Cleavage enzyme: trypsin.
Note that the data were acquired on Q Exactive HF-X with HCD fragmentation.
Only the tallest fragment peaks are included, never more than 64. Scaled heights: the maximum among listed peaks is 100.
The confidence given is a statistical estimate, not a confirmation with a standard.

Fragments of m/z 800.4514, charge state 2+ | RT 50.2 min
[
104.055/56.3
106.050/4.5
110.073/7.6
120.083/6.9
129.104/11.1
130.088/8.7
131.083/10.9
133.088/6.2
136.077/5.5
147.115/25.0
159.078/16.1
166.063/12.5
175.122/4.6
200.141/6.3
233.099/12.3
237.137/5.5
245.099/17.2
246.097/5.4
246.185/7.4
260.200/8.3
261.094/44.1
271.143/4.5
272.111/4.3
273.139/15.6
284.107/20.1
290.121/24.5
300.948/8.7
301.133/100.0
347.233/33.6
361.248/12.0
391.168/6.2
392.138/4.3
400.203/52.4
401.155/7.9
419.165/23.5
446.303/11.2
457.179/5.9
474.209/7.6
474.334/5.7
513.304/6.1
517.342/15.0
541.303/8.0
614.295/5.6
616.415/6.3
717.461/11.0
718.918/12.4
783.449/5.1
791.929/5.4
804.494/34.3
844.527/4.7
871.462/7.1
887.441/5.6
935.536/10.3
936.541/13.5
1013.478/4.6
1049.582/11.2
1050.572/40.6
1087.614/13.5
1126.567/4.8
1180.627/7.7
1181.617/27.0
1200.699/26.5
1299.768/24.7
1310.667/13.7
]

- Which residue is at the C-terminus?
  K = lysine.

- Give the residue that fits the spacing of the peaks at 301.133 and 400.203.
  Here the gap is 99.070, a match for valine (V) with its residue mass of 99.068.

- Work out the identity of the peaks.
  {"Imm-H": 110.07, "y1-H2O": 129.10, "y1-NH3": 130.09, "Imm-Y": 136.08, "y1": 147.12, "y2": 260.20, "a2": 273.14, "b2": 301.13, "y3": 361.25, "b3": 400.20, "y4": 474.33, "y12++": 718.92, "y7": 844.53, "b8": 1013.48, "y9": 1087.61, "b9": 1126.57, "y10": 1200.70, "y11": 1299.77}

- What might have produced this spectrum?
    YHVLNEQELLTLK | 99%
Apparently also in the isolation window: SAMEMNMSTVAVTVK (2+), giving b2 159.08, y2 246.19, b3 290.12, y3 347.23, b4 419.17, y4 446.30, y5 517.34, y6 616.42, y7 717.46, y8 804.49, y9 935.54, y10 1049.58, y11 1180.63